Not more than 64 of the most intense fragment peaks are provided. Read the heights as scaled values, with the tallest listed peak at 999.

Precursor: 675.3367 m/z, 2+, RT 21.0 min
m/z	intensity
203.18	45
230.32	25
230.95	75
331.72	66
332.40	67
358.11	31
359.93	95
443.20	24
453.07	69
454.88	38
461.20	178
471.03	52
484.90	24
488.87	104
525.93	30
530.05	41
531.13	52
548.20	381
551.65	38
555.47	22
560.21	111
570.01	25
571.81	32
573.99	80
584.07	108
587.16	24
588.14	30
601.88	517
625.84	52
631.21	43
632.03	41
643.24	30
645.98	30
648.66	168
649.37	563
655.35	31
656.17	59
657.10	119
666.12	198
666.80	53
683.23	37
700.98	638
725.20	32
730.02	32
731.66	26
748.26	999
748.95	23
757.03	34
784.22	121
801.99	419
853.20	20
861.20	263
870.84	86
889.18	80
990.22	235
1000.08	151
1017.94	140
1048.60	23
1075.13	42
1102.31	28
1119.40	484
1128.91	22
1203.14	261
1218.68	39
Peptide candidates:
1) MVEEIVTSEGQK: 99%
Modifications: none; Chemical formula: C56H96N14O22S; Mass error: +3.3 ppm; Explained intensity: 80%; Protein match: Glutamate synthase (NADH) large subunit (C8U37_10539, A0A2T5IMV9); Protein positions: 113-124; Species: Trichococcus patagoniensis; Neutral mass: 1348.659 Da; Residues whose order the peaks leave open: M1-V2, E9-G10
What each peak is:
- 548.20: y5
- 649.37: y6 +T
- 748.26: y7 +V
- 861.20: y8 +I
- 990.22: y9 +E
- 1119.40: y10 +E
- 560.21: y10++
- 230.95: b2 +MV
- 359.93: b3 +E
- 488.87: b4 +E
- 601.88: b5 +I
- 700.98: b6 +V
- 801.99: b7 +T
- 889.18: b8 +S
- 1075.13: b10 +EG
- 1203.14: b11 +Q
- 530.05: y5-H2O
- 531.13: y5-NH3
- 631.21: y6-H2O
- 730.02: y7-H2O
- 1102.31: y10-NH3
- 471.03: b4-H2O
- 584.07: b5-H2O
- 683.23: b6-H2O
- 784.22: b7-H2O
- 1000.08: b9-H2O
- 573.99: a5
- 461.20: y4 or a4
- 666.12: p-H2O++

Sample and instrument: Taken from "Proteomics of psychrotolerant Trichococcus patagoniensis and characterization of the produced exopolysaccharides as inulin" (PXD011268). This sample is of Trichococcus patagoniensis origin. Sample conditions: strain: DSM 18806T; material: cells; treatment: growth at 30 °C; extract: French press lysate, in-gel tryptic digest; fraction: gel slice d. Proteolysis: trypsin. Instrument: LTQ Orbitrap; fragmentation: CID. The fragment scans are low resolution (about ±0.5 m/z).